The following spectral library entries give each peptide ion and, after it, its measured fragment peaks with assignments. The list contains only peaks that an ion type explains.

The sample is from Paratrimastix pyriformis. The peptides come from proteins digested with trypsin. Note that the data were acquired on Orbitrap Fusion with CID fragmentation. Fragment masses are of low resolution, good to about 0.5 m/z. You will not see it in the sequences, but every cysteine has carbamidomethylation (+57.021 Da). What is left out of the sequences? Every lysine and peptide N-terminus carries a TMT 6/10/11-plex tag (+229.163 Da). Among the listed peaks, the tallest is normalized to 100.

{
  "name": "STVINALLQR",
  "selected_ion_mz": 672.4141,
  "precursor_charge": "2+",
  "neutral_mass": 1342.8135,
  "mz_values": [286.22, 317.27, 416.34, 418.29, 489.39, 517.30, 529.34, 630.35, 663.50, 714.47, 744.35, 815.49, 827.50, 926.63, 928.64, 1027.69, 1041.69, 1169.86],
  "intensity_values": [11, 15, 8, 16, 23, 30, 11, 24, 100, 18, 23, 44, 40, 18, 53, 31, 27, 23],
  "annotation": ["y2-17", "b1", "y3", "b2", "a3", "b3", "y4", "b4", "precursor-18^2+", "y6", "b5", "b6", "y7", "y8", "b7", "y9", "b8", "b9"]
}
Certainty: 0.99

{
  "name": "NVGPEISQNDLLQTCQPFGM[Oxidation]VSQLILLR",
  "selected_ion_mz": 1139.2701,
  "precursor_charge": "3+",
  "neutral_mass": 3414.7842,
  "mz_values": [401.40, 443.27, 500.35, 514.25, 642.67, 819.74, 839.63, 842.56, 843.56, 870.30, 890.08, 941.62, 1054.70, 1067.00, 1389.97, 1396.72, 1452.15, 1499.65, 1621.31, 1638.07],
  "intensity_values": [100, 31, 23, 29, 57, 22, 85, 57, 31, 36, 27, 29, 62, 29, 60, 52, 87, 26, 35, 22],
  "annotation": ["y3", "b2", "b3", "y4", "b10^2+", "b13^2+", "b6 or y14^2+", "y7", "y7 13C", "b14^2+", "y15^2+", "y8", "b8", "y18^2+", "y12", "b11", "b24^2+", "b25-18^2+", "b27^2+", "b13"]
}
Certainty: 0.99

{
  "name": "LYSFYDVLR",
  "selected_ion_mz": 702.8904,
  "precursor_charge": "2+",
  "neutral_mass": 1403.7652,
  "mz_values": [271.25, 288.22, 315.36, 333.26, 343.33, 370.27, 387.31, 388.20, 502.26, 506.31, 593.30, 693.99, 722.43, 740.42, 812.48, 899.44, 903.51, 1000.54, 1018.53, 1019.42, 1062.57, 1117.67, 1230.78, 1231.70],
  "intensity_values": [4, 2, 7, 2, 18, 2, 61, 2, 2, 11, 8, 22, 2, 11, 5, 16, 7, 2, 100, 14, 36, 22, 15, 2],
  "annotation": ["y2-17", "y2", "a1", "y5^2+", "b1", "y3-17", "y3", "y3 13C", "y4", "b2", "b3", "precursor-18^2+", "b4-18", "b4", "y6", "y7", "b5", "b6-18", "b6", "b6 13C", "y8", "b7", "b8", "b8 13C"]
}
Certainty: 0.99

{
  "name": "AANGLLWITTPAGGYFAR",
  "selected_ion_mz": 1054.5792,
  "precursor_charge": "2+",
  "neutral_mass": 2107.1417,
  "mz_values": [301.26, 372.30, 486.26, 543.38, 628.36, 656.31, 657.22, 741.56, 752.56, 769.51, 838.35, 839.27, 927.77, 939.36, 940.38, 955.75, 1040.66, 1041.69, 1045.77, 1068.56, 1153.64, 1169.77, 1252.95, 1270.75, 1339.86, 1340.96, 1452.93, 1453.74, 1623.07, 1737.07, 1808.07],
  "intensity_values": [10, 19, 26, 35, 25, 45, 9, 17, 8, 100, 71, 9, 14, 28, 15, 51, 97, 16, 35, 43, 84, 24, 20, 19, 82, 23, 51, 8, 15, 23, 26],
  "annotation": ["b1", "b2", "b3", "b4", "a5", "b5", "b5 13C", "y7 or a6", "b6-17", "b6", "y8", "y8 13C", "a7", "y9", "y9 13C", "b7", "y10", "y10 13C", "precursor-18^2+", "b8", "y11", "b9", "b10-18", "b10", "y12", "y12 13C", "y13", "y13 13C", "y15", "y16", "y17"]
}
Certainty: 0.99